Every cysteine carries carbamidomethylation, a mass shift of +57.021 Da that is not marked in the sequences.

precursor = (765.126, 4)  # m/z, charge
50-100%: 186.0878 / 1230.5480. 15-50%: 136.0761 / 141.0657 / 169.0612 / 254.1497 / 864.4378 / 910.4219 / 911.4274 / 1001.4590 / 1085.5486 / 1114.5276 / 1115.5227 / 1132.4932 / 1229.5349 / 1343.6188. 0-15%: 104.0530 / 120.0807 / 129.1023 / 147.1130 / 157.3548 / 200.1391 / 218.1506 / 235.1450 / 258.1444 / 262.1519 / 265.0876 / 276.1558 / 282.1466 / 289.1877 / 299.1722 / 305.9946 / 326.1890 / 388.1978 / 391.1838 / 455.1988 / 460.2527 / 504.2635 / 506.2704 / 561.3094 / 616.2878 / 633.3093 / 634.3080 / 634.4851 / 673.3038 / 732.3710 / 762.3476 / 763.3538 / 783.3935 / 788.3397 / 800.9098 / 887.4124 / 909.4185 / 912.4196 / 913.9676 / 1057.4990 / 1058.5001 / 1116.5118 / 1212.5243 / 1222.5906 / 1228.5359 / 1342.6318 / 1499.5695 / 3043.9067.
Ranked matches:
1) KDNISDDVNMVVYTAAVHPDNEELVAAK (highly likely, 90%)
Mods: none
Intensity explained: 24%
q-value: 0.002
Protein: UDP-N-acetylmuramate--L-alanine ligase (murC, Q181B7)
Residues: 54-81
Neutral mass: 3056.475 Da
Stretches of unproven order: K1-D6, Y13-T14, A15-V17, P19-V25
Fragment assignments:
ion	m/z
y10	1085.5486
b9	1001.4590
Imm-Y	136.0761
b10	1132.4932
y16 2+	864.4378
y1	147.1130
y1-H2O	129.1023
y17 2+	913.9676
y3	289.1877
Imm-M	104.0530
y11	1222.5906
b7	788.3397
y2-H2O	200.1391
b6	673.3038
y2	218.1506
b11 2+	616.2878
b8	887.4124
y14 2+	732.3710
Further peaks fit a co-eluting peptide: ANLDGFFEELDEK [z=2] - b2 186.0878, y2 276.1558, b3 299.1722, y3 391.1838, y4 504.2635, y5 633.3093, y6 762.3476, y7 909.4185, y10 1228.5359

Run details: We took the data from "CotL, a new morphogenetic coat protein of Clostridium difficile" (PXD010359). The sample was taken from Clostridioides difficile 630. Conditions of this sample: strain: 630; material: spores; extract: total spore proteins, urea 8 M. The digesting enzyme was trypsin. MS/MS on Q Exactive HF, fragmentation by HCD.